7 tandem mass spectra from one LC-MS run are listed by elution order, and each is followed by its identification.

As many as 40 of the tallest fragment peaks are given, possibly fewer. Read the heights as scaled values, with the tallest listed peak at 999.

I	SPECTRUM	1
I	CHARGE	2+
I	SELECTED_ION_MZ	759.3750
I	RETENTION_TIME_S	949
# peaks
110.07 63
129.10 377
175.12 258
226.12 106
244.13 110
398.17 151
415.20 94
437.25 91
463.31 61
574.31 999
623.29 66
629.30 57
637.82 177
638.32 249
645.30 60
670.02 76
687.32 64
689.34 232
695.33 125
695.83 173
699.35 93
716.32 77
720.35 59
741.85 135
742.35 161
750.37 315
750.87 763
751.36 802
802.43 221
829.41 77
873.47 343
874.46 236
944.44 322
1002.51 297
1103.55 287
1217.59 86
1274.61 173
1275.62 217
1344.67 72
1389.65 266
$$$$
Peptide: KDGNTEALDHYVR
Estimated confidence: 0.99
Backbone bonds with an ion: 11 of 12; Neutral mass: 1516.735 Da
Identified fragments: [(110.07, "imm. H"), (175.12, "y1"), (226.12, "b2-H2O"), (244.13, "b2"), (398.17, "b4-NH3"), (415.20, "b4"), (437.25, "y3"), (574.31, "y4"), (629.30, "y11-NH3^2+"), (637.82, "y11^2+"), (638.32, "y11^2+ M+1"), (645.30, "b6"), (689.34, "y5"), (695.33, "y12^2+"), (695.83, "y12^2+ M+1"), (716.32, "b7"), (750.37, "p-H2O^2+"), (750.87, "p-NH3^2+"), (751.36, "p-NH3^2+ M+1"), (802.43, "y6"), (829.41, "b8"), (873.47, "y7"), (944.44, "b9"), (1002.51, "y8"), (1103.55, "y9"), (1217.59, "y10"), (1274.61, "y11"), (1275.62, "y11 M+1"), (1389.65, "y12")]

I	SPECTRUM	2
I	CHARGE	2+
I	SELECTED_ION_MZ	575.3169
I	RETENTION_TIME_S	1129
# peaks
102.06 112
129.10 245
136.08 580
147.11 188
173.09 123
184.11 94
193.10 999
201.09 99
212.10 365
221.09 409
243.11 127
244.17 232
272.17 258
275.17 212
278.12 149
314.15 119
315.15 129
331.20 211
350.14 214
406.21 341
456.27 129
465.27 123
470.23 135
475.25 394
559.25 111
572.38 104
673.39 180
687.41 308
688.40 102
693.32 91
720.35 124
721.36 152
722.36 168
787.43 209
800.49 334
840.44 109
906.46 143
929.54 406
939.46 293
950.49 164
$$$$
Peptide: GYELDKISPK
Estimated confidence: 0.99
Backbone bonds with an ion: 7 of 9; Neutral mass: 1148.619 Da
Identified fragments: [(102.06, "imm. E"), (129.10, "y1-H2O"), (136.08, "imm. Y"), (147.11, "y1"), (193.10, "a2"), (221.09, "b2"), (244.17, "y2"), (331.20, "y3"), (350.14, "b3"), (456.27, "y8-H2O^2+"), (465.27, "y8^2+"), (572.38, "y5"), (687.41, "y6"), (800.49, "y7"), (906.46, "b8"), (929.54, "y8")]

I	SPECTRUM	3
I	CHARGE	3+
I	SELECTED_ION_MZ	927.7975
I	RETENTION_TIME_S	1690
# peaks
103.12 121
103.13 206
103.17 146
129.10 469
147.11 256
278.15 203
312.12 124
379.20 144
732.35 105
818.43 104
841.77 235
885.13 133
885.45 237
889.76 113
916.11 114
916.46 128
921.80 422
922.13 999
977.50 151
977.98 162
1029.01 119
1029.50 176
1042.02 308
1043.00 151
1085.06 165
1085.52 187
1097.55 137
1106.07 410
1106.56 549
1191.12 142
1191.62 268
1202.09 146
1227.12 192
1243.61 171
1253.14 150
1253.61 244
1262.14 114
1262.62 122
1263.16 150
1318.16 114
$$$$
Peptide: EEAAGIKEGEEITLERNGEIYATMK
Estimated confidence: 0.90
Backbone bonds with an ion: 10 of 24; Neutral mass: 2780.371 Da
Identified fragments: [(129.10, "y1-H2O"), (147.11, "y1"), (278.15, "y2"), (312.12, "b3-H2O"), (379.20, "y3"), (841.77, "y23^3+"), (885.45, "b9"), (921.80, "p-H2O^3+"), (922.13, "p-NH3^3+"), (977.50, "y17^2+"), (1042.02, "y18^2+"), (1085.06, "b20^2+"), (1097.55, "y19-NH3^2+"), (1106.07, "y19^2+"), (1191.12, "y21^2+"), (1191.62, "y21^2+ M+1"), (1202.09, "b22^2+"), (1243.61, "b23-H2O^2+"), (1253.14, "y23-H2O^2+"), (1253.61, "y23-NH3^2+"), (1262.14, "y23^2+"), (1318.16, "y24-NH3^2+")]

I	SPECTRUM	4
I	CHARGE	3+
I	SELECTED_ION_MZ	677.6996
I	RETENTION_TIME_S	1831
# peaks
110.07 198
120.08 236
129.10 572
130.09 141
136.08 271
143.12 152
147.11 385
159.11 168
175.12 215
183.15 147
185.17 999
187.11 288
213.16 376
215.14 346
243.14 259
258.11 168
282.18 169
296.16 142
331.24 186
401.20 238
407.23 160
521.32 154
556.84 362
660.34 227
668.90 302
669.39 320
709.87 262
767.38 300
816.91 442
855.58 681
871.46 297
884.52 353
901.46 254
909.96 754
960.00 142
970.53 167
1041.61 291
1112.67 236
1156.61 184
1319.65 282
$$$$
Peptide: IVSVVDVYDAVGNHRPYK
Estimated confidence: 0.99
Backbone bonds with an ion: 10 of 17; Neutral mass: 2030.077 Da
Identified fragments: [(110.07, "imm. H"), (129.10, "y1-H2O"), (130.09, "y1-NH3"), (136.08, "imm. Y"), (147.11, "y1"), (159.11, "internal VS-CO"), (185.17, "a2"), (187.11, "internal VS"), (213.16, "b2"), (282.18, "b3-H2O"), (401.20, "internal SVVD"), (407.23, "y3"), (660.34, "y11^2+"), (709.87, "y12^2+"), (767.38, "y13^2+"), (816.91, "y14^2+"), (871.46, "y7"), (901.46, "y16-NH3^2+"), (909.96, "y16^2+"), (970.53, "y8"), (1156.61, "y10"), (1319.65, "y11")]

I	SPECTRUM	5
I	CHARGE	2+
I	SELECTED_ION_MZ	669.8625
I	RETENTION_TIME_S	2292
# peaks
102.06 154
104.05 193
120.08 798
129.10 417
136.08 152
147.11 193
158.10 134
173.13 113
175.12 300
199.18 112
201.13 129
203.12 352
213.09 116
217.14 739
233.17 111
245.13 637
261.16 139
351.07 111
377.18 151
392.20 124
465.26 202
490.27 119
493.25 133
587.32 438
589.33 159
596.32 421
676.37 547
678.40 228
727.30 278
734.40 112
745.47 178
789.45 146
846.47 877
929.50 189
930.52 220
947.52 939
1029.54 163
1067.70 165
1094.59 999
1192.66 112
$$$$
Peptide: FPFTGLSVISDR
Estimated confidence: 0.99
Backbone bonds with an ion: 10 of 11; Neutral mass: 1337.710 Da
Identified fragments: [(120.08, "imm. F"), (173.13, "internal LS-CO"), (175.12, "y1"), (201.13, "internal LS"), (217.14, "a2"), (245.13, "b2"), (377.18, "y3"), (392.20, "b3"), (465.26, "y9-H2O^2+"), (490.27, "y4"), (493.25, "b4"), (587.32, "y11-H2O^2+"), (589.33, "y5"), (596.32, "y11^2+"), (676.37, "y6"), (789.45, "y7"), (846.47, "y8"), (947.52, "y9"), (1094.59, "y10")]

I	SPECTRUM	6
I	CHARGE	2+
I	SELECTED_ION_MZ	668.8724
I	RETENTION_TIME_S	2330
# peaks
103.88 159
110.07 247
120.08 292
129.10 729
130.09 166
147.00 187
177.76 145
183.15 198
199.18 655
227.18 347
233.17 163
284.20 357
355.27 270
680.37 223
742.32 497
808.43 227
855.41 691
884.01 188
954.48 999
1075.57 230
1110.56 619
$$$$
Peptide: LLGVVLTMYDGR
Estimated confidence: 0.90
Backbone bonds with an ion: 5 of 11; Neutral mass: 1335.730 Da
Identified fragments: [(199.18, "a2"), (227.18, "b2"), (284.20, "b3"), (742.32, "y6"), (855.41, "y7"), (954.48, "y8"), (1110.56, "y10")]

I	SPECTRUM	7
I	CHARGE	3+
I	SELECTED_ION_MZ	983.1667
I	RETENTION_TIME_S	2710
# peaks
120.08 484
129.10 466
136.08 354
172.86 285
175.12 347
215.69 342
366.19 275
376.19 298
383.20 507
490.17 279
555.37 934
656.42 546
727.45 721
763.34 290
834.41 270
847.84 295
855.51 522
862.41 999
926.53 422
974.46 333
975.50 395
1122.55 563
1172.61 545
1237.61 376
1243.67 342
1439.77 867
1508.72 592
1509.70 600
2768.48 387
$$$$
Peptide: RYDAAEGVLFDAAEPVADMAQATPGLLR
Estimated confidence: 0.99
Backbone bonds with an ion: 14 of 27; Neutral mass: 2946.478 Da
Identified fragments: [(120.08, "imm. F"), (136.08, "imm. Y"), (175.12, "y1"), (376.19, "internal LFD"), (383.20, "internal PVAD"), (555.37, "y5"), (656.42, "y6"), (727.45, "y7"), (763.34, "b7"), (834.41, "a8"), (855.51, "y8"), (862.41, "b8"), (926.53, "y9"), (975.50, "b9"), (1122.55, "b10"), (1172.61, "y11"), (1237.61, "b11"), (1243.67, "y12"), (1439.77, "y14"), (1508.72, "b14")]

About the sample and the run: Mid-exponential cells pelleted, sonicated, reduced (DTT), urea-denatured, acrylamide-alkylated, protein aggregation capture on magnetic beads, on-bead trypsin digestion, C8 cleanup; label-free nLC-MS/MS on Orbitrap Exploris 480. The sample: material: cells; genotype: wild type; treatment: electron donor: methanol; dose: 20 mM; medium: sulfate basal medium with cobalt and vitamin B12; time: mid-exponential phase. Proteins were proteolysed with trypsin. For these measurements the instrument was Orbitrap Exploris 480 and fragmentation was done by HCD.